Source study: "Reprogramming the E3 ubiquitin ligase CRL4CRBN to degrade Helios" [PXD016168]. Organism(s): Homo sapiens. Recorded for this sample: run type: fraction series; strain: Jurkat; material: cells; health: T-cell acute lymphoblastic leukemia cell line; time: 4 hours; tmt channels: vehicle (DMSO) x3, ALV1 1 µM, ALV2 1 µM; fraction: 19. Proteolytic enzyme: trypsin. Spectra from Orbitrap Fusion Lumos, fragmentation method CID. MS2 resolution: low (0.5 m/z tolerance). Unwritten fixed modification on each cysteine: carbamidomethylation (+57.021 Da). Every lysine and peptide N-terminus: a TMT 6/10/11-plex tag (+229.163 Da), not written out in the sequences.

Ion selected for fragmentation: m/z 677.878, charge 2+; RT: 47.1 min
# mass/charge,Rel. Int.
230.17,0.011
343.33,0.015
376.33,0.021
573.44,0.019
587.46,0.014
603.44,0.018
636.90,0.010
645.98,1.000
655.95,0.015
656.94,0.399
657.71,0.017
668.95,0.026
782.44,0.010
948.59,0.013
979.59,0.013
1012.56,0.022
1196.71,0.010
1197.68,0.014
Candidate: ITEM(+15.99)CVK
Reliability: fairly confident
Modified residues: oxidation on M4 | Chemical formula: C52[13C]8H105N11[15N]2O17S2 | Calculated mass: 1353.7402 Da | Intensity explained: 7% | Species: Homo sapiens | Order not fixed by the main ion series: T2-E3, M4-V6
Ion assignments: 343.33: b1, 376.33: y1, 573.44: b3, 668.95: precursor-H2O++, 979.59: b6, 1012.56: y6